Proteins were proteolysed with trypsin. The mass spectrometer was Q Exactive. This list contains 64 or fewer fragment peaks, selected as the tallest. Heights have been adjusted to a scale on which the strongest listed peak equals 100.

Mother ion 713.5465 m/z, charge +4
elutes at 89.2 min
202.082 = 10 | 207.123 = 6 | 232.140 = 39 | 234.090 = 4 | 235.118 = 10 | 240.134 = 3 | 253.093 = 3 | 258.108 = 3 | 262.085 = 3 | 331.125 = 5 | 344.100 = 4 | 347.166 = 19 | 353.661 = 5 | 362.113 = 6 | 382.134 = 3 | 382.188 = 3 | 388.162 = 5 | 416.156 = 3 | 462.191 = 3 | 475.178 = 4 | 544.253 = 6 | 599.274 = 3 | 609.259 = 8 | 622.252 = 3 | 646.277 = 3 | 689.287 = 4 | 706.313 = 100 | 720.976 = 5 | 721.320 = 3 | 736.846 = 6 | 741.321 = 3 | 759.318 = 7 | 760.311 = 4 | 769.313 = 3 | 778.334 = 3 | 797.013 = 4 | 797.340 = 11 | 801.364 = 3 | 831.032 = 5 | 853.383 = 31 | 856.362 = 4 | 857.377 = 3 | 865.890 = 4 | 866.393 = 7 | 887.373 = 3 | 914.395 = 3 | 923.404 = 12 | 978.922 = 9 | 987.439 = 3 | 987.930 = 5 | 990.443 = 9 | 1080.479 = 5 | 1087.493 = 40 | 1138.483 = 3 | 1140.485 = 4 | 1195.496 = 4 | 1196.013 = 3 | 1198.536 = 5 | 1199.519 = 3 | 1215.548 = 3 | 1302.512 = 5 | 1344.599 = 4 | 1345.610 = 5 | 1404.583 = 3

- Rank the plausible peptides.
  NSC(cam)TGGDWQDEEKEQPHFPFDDGR, probability 99%

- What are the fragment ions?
  202.082 (b2); 207.123 (int(PH-28)); 232.140 (y2); 234.090 (int(C(cam)T-28)); 235.118 (int(PH)); 258.108 (int(EQ)); 262.085 (int(C(cam)T)); 331.125 (int(TGGD)); 344.100 (b3-18); 347.166 (y3); 353.661 (y6^2); 362.113 (b3); 382.188 (int(PHF)); 416.156 (int(GGDW)); 462.191 (y4); 475.178 (int(PFDD)); 544.253 (y9^2); 599.274 (y10-18^2); 609.259 (y5); 689.287 (y6-17); 706.313 (y6); 736.846 (y12^2); 797.013 (y20^3); 797.340 (b20^3); 801.364 (y13^2); 853.383 (y7); 857.377 (y14-17^2); 865.890 (y14^2); 866.393 (y14^2+i); 914.395 (y15-18^2); 923.404 (y15^2); 978.922 (y16-17^2); 987.439 (y16^2); 990.443 (y8); 1080.479 (y17^2); 1087.493 (y9); 1195.496 (b20^2); 1198.536 (y10-17); 1215.548 (y10); 1344.599 (y11); 1345.610 (y11+i)

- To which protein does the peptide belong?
  Galectin domain-containing protein (MEDL_66897, A0A8S3VNS3), residues 102 to 125.

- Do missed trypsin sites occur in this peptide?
  Uncut after K13; total 1.

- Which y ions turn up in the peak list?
  y2, y3, y4, y5, y6, y7, y8, y9, y10, y11, y12, y13, y14, y15, y16, y17 and y20.